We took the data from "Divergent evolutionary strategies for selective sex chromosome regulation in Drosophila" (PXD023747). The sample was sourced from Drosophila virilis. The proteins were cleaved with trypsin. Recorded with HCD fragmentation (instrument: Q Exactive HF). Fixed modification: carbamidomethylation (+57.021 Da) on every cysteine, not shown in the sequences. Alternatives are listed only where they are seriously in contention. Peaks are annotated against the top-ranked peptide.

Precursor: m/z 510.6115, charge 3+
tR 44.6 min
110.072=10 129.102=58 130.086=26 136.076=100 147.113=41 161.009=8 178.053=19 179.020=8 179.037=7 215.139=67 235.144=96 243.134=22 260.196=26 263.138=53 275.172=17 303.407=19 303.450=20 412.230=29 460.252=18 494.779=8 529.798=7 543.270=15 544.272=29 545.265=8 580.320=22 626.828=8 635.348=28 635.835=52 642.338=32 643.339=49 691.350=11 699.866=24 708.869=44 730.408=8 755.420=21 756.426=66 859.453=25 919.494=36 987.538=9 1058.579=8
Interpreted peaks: 129.102 (y1-18), 130.086 (y1-17), 147.113 (y1), 215.139 (a2), 243.134 (b2), 260.196 (y2), 529.798 (y9(2+)), 543.270 (b5), 580.320 (y10(2+)), 635.348 (y11-18(2+)), 635.835 (y11-17(2+)), 699.866 (y12-18(2+)), 708.869 (y12(2+)), 730.408 (y6), 859.453 (y7), 987.538 (y8), 1058.579 (y9)
Candidate: IEQTAKENNELLK
Confidence: 0.99
Theoretical neutral mass: 1528.8097 Da | Matched intensity: 42% | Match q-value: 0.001